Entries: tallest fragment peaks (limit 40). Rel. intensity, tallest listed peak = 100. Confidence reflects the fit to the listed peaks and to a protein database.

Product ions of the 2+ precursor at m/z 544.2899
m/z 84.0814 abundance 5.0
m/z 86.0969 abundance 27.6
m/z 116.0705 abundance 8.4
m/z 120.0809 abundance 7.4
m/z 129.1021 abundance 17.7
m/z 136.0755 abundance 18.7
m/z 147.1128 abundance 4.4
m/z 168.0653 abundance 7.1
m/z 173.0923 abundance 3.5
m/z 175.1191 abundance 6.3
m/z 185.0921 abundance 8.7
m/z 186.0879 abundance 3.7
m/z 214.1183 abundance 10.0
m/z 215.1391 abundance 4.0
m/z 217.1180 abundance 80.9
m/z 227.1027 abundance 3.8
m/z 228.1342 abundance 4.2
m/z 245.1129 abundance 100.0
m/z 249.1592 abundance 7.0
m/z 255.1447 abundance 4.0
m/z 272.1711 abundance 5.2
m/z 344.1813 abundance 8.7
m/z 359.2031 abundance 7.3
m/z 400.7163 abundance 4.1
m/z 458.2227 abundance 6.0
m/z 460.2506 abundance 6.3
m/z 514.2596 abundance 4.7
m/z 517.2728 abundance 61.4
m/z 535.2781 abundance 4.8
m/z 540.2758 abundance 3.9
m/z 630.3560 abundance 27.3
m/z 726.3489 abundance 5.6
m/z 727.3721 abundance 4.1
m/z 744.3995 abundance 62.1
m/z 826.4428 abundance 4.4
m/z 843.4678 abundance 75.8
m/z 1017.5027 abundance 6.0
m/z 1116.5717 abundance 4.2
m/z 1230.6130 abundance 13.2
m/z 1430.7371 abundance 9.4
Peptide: TE[Methyl]VNLGTSPR, fairly high, 85%
Precursor mass error: -1.6 ppm
Explained intensity: 78%
Precursor neutral mass: 1086.565 Da
Order not fixed by the main ion series: T1-E2
Peak assignments:
86.0969 → Imm-L/I
175.1191 → y1
185.0921 → SP internal
214.1183 → VN internal
217.1180 → a2
227.1027 → b2-H2O
228.1342 → NL internal
245.1129 → b2
255.1447 → y2-NH3
272.1711 → y2
344.1813 → b3
359.2031 → y3
458.2227 → b4
460.2506 → y4
517.2728 → y5
630.3560 → y6
727.3721 → y7-NH3
744.3995 → y7
826.4428 → y8-NH3
843.4678 → y8

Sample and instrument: In terms of species, the sample is from Arabidopsis thaliana. Experimental condition: strain: Col-0; material: root; treatment: biotin 150 µM, 1 h; extract: streptavidin pull-down of biotinylated proteins. Digestion was done with trypsin. Mass spectrometer used: Q Exactive HF. Peaks come from MaxQuant's processed lists, in which most multiply charged fragments are given as 1+.